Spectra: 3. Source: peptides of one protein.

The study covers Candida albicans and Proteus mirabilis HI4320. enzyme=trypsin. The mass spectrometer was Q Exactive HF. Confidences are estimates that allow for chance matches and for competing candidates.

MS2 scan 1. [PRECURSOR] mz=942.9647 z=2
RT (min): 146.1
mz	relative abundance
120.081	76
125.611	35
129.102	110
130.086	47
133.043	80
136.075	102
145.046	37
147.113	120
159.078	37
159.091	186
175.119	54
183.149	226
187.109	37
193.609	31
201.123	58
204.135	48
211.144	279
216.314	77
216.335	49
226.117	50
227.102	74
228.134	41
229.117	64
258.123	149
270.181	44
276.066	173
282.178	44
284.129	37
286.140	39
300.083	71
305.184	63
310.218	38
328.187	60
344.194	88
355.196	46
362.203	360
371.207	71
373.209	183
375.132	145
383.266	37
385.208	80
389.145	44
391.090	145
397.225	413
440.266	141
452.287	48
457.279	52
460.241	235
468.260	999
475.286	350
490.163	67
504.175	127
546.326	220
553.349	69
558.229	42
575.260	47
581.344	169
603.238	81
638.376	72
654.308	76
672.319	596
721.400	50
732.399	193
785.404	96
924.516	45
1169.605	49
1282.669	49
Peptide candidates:
- LDC[+57.0215]DVLDLGVIPDSPEK, 0.99
Identified fragments:
672.32 → y6
460.24 → y4
373.21 → y3
391.09 → DC[+57.0215]D internal
375.13 → C[+57.0215]DV internal
504.18 → b4
147.11 → y1
129.10 → y1-H2O
785.40 → y7
603.24 → b5
133.04 → imm. C(cam)
385.21 → DLGV internal
654.31 → y6-H2O
490.16 → DC[+57.0215]DV internal
229.12 → b2
328.19 → DVL internal
201.12 → a2
1169.61 → y11
1282.67 → y12
130.09 → y1-NH3
575.26 → y5
355.20 → y3-H2O
389.15 → b3
270.18 → LGV internal
286.14 → DLG internal
383.27 → LGVI internal

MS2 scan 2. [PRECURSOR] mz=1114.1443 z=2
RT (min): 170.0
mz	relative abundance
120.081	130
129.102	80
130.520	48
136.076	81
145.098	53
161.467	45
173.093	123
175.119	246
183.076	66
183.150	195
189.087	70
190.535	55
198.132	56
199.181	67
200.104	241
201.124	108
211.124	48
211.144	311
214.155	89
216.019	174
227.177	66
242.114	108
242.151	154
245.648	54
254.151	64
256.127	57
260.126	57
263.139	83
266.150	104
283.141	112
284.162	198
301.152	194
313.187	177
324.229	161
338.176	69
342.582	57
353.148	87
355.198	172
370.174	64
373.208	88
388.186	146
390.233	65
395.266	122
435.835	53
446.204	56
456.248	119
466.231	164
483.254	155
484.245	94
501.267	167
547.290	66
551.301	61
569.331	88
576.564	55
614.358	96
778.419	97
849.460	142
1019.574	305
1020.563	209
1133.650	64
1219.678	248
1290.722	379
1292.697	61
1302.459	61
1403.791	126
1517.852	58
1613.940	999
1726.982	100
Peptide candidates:
- LSTAQLPLIASLGIANINVYR, 0.99
Identified fragments:
1613.94 → y15
1290.72 → y12
211.14 → LP internal
1019.57 → y9
1219.68 → y11
175.12 → y1
200.10 → AQ internal
284.16 → b3-H2O
183.15 → LP-CO internal
301.15 → TAQ internal
313.19 → AQL internal
355.20 → b4-H2O
501.27 → b5
324.23 → LPL internal
483.25 → b5-H2O
242.15 → QL internal
388.19 → STAQ internal
849.46 → y7
1403.79 → y13
173.09 → TA internal
395.27 → PLIA internal
283.14 → TAQ-H2O internal
242.11 → STA-H2O internal
201.12 → b2
778.42 → y6
614.36 → b6
484.25 → b5-NH3
214.16 → QL-CO internal
373.21 → b4
263.14 → VY internal
136.08 → imm. Y
189.09 → ST internal
338.18 → y2
199.18 → LI-CO internal
227.18 → LI internal
551.30 → y4
260.13 → STA internal
145.10 → TA-CO internal

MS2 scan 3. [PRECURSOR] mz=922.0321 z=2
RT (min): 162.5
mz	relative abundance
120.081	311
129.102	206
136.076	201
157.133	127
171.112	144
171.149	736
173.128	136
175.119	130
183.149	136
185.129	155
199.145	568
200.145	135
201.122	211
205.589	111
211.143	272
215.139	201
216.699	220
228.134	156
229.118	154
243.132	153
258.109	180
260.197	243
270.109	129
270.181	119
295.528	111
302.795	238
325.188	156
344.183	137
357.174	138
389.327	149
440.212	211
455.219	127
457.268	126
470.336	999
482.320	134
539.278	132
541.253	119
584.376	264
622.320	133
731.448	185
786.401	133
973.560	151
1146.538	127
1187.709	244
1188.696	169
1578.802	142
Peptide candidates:
- VVAGETVTIELFNPLLK, 0.99
Identified fragments:
470.34 → y4
171.15 → a2
199.15 → b2
120.08 → imm. F
211.14 → PL internal
584.38 → y5
1187.71 → y10
260.20 → y2
201.12 → TV internal
129.10 → y1-H2O
215.14 → TI internal
731.45 → y6
258.11 → AGE internal
325.19 → NPL internal
228.13 → VAG internal
171.11 → VA internal
344.18 → TIE internal
173.13 → TV-CO internal
183.15 → PL-CO internal
539.28 → b6-H2O
457.27 → TIEL internal
270.18 → b3

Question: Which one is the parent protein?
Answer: Molybdopterin molybdenumtransferase (moeA, B4ESX7, Proteus mirabilis).

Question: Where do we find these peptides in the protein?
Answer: LSTAQLPLIASLGIANINVYR (158-178), LDCDVLDLGVIPDSPEK (218-234), VVAGETVTIELFNPLLK (395-411).

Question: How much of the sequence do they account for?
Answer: 13% (55 of 413 residues).